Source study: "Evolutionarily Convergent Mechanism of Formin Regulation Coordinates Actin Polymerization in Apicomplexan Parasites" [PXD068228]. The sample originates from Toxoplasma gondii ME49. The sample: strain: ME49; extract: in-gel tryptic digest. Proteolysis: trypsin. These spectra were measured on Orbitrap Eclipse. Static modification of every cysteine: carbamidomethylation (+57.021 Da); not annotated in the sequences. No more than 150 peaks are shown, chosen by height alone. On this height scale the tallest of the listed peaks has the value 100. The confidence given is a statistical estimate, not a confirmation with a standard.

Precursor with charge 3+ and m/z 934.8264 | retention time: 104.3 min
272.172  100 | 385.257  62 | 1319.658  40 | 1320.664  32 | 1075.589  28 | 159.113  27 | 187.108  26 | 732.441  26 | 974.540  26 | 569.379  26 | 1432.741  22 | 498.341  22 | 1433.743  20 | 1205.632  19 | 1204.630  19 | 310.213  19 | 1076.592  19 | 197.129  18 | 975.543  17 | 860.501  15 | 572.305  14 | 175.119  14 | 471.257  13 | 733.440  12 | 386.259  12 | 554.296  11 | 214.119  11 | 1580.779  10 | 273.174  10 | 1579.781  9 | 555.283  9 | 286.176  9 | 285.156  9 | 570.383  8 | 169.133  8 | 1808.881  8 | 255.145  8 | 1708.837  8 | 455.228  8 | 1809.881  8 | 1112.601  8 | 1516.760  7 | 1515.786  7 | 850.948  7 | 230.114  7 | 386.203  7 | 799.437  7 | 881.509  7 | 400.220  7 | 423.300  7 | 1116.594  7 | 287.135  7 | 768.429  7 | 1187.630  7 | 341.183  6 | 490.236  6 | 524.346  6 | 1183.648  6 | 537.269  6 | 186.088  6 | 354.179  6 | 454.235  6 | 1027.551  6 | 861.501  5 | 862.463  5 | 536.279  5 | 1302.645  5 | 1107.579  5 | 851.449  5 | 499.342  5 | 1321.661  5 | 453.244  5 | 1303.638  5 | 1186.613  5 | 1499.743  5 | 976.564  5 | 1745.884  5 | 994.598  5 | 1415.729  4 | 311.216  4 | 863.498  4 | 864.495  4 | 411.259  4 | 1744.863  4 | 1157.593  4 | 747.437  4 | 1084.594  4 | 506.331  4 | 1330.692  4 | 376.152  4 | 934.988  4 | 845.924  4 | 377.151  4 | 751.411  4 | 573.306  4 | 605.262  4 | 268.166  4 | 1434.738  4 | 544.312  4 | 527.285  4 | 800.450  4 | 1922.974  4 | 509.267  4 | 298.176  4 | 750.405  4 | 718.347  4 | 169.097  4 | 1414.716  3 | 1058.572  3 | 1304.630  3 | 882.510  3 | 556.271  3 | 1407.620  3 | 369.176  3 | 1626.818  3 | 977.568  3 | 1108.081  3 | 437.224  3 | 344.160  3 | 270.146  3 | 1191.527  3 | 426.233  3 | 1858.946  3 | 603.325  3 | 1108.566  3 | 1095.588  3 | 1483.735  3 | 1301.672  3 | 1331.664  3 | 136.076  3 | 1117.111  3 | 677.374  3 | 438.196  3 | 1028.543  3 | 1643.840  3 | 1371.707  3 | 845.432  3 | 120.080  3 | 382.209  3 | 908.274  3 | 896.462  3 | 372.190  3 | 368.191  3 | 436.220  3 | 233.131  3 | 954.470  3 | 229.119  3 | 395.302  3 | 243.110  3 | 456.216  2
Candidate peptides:
#1 SVVNATPVILTQM(ox)LDETNQYALLPR | almost certain
Elemental formula: C123H204N32O40S
Bond coverage: 21 of 24
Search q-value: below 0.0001
Protein match: Cytochrome p450 superfamily protein (TGME49_315770, S8EQL7)
Order taken from the database: S1-V2, P7-V8, T11-Q12
Fragment ions: 136.08 (imm Y) | 159.11 (a2) | 169.10 (b2-H2O) | 169.13 (int. PV-CO) | 175.12 (y1) | 186.09 (int. NA) | 187.11 (b2) | 197.13 (int. PV) | 214.12 (int. VN) | 229.12 (int. LD) | 230.11 (int. TQ) | 243.11 (int. NQ) | 255.15 (y2-NH3) | 268.17 (b3-H2O) | 270.15 (int. ATP) | 272.17 (y2) | 273.17 (y2 isotope) | 285.16 (int. VNA) | 286.18 (b3) | 287.14 (int. NAT) | 298.18 (int. TPV) | 310.21 (int. PVI) | 311.22 (int. PVI isotope) | 344.16 (int. TNQ) | 376.15 (int. M(ox)LD) | 377.15 (int. TQM(ox)) | 382.21 (b4-H2O) | 385.26 (y3) | 386.20 (int. VNAT) | 386.26 (y3 isotope) | 400.22 (b4) | 411.26 (int. TPVI) | 423.30 (int. PVIL) | 453.24 (b5-H2O) | 454.24 (b5-NH3) | 471.26 (b5) | 490.24 (int. LTQM(ox)) | 498.34 (y4) | 499.34 (y4 isotope) | 524.35 (int. PVILT) | 544.31 (a6) | 554.30 (b6-H2O) | 555.28 (b6-NH3) | 569.38 (y5) | 570.38 (y5 isotope) | 572.31 (b6) | 573.31 (b6 isotope) | 732.44 (y6) | 733.44 (y6 isotope) | 768.43 (b8) | 860.50 (y7) | 861.50 (y7 isotope) | 863.50 (b9-H2O) | 864.50 (b9-H2O isotope) | 881.51 (b9) | 882.51 (b9 isotope) | 974.54 (y8) | 975.54 (y8 isotope) | 994.60 (b10) | 1058.57 (y9-NH3) | 1075.59 (y9) | 1076.59 (y9 isotope) | 1107.58 (y19-NH3++) | 1108.08 (y19-NH3++ isotope) | 1186.61 (y10-H2O) | 1204.63 (y10) | 1205.63 (y10 isotope) | 1302.65 (y11-NH3) | 1303.64 (y11-NH3 isotope) | 1304.63 (y11-NH3 2nd isotope) | 1319.66 (y11) | 1320.66 (y11 isotope) | 1321.66 (y11 2nd isotope) | 1415.73 (y12-NH3) | 1432.74 (y12) | 1433.74 (y12 isotope) | 1434.74 (y12 2nd isotope) | 1515.79 (y13-CH4SO) | 1579.78 (y13) | 1580.78 (y13 isotope) | 1643.84 (y14-CH4SO) | 1808.88 (y15) | 1809.88 (y15 isotope)